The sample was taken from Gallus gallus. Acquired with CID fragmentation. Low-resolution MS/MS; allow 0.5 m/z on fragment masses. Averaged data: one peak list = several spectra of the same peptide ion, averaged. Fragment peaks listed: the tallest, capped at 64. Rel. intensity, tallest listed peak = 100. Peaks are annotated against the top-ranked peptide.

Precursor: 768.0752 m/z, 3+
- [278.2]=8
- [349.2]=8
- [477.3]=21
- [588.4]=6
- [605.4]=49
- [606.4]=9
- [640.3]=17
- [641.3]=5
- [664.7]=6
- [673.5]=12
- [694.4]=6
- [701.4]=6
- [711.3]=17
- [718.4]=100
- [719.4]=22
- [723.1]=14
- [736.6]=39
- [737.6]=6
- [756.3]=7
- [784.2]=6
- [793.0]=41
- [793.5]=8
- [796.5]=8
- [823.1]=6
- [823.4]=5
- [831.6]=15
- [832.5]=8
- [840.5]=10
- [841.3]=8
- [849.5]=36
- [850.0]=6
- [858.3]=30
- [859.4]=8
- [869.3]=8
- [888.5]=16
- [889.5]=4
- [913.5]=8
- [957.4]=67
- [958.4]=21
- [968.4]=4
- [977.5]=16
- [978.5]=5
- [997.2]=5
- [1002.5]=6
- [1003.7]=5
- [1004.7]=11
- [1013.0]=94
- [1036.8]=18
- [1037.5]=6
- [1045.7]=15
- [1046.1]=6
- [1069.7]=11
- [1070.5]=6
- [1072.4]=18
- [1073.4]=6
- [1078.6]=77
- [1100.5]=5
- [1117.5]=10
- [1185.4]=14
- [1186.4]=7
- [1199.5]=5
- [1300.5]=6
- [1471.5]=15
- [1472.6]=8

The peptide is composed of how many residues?
21 residues in total.

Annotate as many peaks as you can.
278.2 [y(2)], 349.2 [y(3)], 477.3 [y(4)], 605.4 [y(5)], 718.4 [y(6)], 1002.5 [y(9)], 1117.5 [y(10)], 673.5 [y(12)^2+], 723.1 [y(13)^2+], 796.5 [y(14)^2+], 1045.7 [y(19)^2+], 640.3 [b(6)], 711.3 [b(7)], 858.3 [b(8)], 957.4 [b(9)], 1072.4 [b(10)], 1185.4 [b(11)], 1300.5 [b(12)], 1471.5 [b(14)], 736.6 [b(14)^2+], 793.0 [b(15)^2+], 849.5 [b(16)^2+], 913.5 [b(17)^2+], 977.5 [b(18)^2+], 1013.0 [b(19)^2+], 1078.6 [b(20)^2+], 701.4 [y(6)-17], 1100.5 [y(10)-17], 694.4 [b(7)-17], 968.4 [b(18)-18^2+], 1069.7 [b(20)-18^2+], 831.6 [y(7) or y(15)^2+], 840.5 [b(16)-18^2+ or b(8)-18], 888.5 [y(8) or y(16)^2+], 606.4 [y(5) iso1], 641.3 [b(6) iso1], 719.4 [y(6) iso1], 859.4 [b(8) iso1], 958.4 [b(9) iso1], 1073.4 [b(10) iso1], 1186.4 [b(11) iso1], 1472.6 [b(14) iso1]

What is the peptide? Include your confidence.
VLGQEIAFVDIDNGIIQQAMK, secure, 99%

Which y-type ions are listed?
y2, y3, y4, y5, y6, y9, y10, y12, y13, y14 and y19.

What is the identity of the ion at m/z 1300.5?
You are looking at b(12) at m/z 1300.5, which corresponds to the first 12 residues (VLGQEIAFVDID), charge 1+.

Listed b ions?
b6, b7, b8, b9, b10, b11, b12, b14, b15, b16, b17, b18, b19 and b20.